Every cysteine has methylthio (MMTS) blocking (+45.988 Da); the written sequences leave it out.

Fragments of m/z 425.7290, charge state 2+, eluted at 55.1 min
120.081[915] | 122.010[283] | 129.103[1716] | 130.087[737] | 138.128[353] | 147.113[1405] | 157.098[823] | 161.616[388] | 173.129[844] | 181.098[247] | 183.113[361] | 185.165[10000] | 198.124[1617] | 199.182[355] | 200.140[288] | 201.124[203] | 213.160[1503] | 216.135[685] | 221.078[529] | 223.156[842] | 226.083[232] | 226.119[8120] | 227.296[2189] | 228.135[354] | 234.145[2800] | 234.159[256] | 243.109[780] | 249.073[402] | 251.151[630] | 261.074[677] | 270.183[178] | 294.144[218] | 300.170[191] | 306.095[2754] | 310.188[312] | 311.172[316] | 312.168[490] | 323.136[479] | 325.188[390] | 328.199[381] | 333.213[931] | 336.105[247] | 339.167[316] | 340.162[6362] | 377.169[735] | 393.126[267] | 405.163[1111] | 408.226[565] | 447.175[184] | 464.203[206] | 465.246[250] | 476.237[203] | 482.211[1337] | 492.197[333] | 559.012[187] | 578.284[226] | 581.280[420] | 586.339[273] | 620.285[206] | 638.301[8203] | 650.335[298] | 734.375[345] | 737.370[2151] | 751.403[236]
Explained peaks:
mz,ion
129.103,y1-18
130.087,y1-17
147.113,y1
157.098,int VG
185.165,a2
213.160,b2
216.135,y2-18
221.078,int VC-28
234.145,y2
249.073,int VC
270.183,b3
306.095,int GVC
333.213,y3
336.105,int CVS
405.163,int VGVC
464.203,y4-18
482.211,y4
581.280,y5
620.285,y6-18
638.301,y6
737.370,y7
Top candidate: LVGVCVSK [99%]
Mods: only the fixed ones
Chemical formula: C36H67N9O10S2
Calculated monoisotopic mass: 849.4452 Da
Intensity explained: 53%
Residues whose order the peaks leave open: none

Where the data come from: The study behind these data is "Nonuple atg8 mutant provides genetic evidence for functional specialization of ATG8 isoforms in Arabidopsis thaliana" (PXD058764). The specimen is from Arabidopsis thaliana. Sample conditions: strain: Col-0; material: seedlings, 7-day-old; extract: streptavidin pull-down of biotinylated proteins, on-bead trypsin digest. Enzyme: trypsin. MS instrument: Orbitrap Exploris 480 | fragmentation: HCD.